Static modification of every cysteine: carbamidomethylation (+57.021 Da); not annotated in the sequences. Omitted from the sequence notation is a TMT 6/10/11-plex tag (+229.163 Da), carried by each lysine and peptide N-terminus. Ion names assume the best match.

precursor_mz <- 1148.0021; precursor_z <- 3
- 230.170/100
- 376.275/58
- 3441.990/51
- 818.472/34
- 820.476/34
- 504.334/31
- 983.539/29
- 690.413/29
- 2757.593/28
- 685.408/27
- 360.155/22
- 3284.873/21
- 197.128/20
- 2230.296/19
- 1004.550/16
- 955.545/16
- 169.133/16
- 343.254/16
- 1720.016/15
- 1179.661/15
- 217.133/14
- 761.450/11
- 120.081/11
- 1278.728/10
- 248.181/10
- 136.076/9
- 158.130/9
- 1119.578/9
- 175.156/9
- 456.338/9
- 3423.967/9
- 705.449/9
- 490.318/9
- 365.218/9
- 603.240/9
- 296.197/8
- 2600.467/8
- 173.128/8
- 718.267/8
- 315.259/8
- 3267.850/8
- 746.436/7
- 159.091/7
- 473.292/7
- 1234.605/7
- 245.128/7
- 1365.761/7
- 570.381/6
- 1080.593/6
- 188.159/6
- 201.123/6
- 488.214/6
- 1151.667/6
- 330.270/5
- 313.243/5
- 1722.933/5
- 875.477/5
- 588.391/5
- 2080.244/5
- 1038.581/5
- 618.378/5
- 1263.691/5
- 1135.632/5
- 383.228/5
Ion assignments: 376.28: y1 +K | 490.32: y2 +N | 618.38: y3 +Q | 746.44: y4 +Q | 875.48: y5 +E | 1135.63: y7 +FL | 1263.69: y8 +Q | 1720.02: y10 +KV | 2757.59: y17 | 343.25: b1 +L | 456.34: b2 +L | 570.38: b3 +N | 685.41: b4 +N[Deamidated] | 2080.24: b12 | 473.29: y2-NH3 | 315.26: a1 | 3441.99: precursor | 120.08: F immonium | 230.17: intact tag
Candidate peptides:
- LLNN[Deamidated]KFASFIDKVQFLEQQNK - 0.95
Chemical formula: C148[13C]16H261N33[15N]4O42; Calculated monoisotopic mass: 3440.9843 Da; Bonds covered: 13 of 20; Protein: Keratin, type II cytoskeletal 4 (KRT4, P19013); Position in protein: 143-163; Taxon: Homo sapiens; Residues the ladder does not order: K5-D11, F15-L16

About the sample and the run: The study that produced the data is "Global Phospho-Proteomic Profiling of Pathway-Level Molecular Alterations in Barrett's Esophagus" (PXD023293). Derived from Homo sapiens. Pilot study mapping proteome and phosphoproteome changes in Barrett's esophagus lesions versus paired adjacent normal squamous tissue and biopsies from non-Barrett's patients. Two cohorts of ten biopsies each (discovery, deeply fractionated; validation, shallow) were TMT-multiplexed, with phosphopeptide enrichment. Recorded for this sample: material: esophageal biopsy; multiplexed: Barrett's esophagus, paired adjacent normal and non-Barrett's control biopsies. The digest was prepared with trypsin. The measurements were made on Q Exactive HF-X. Processing: isotope clusters collapsed and converted to charge 1; other peaks left as measured.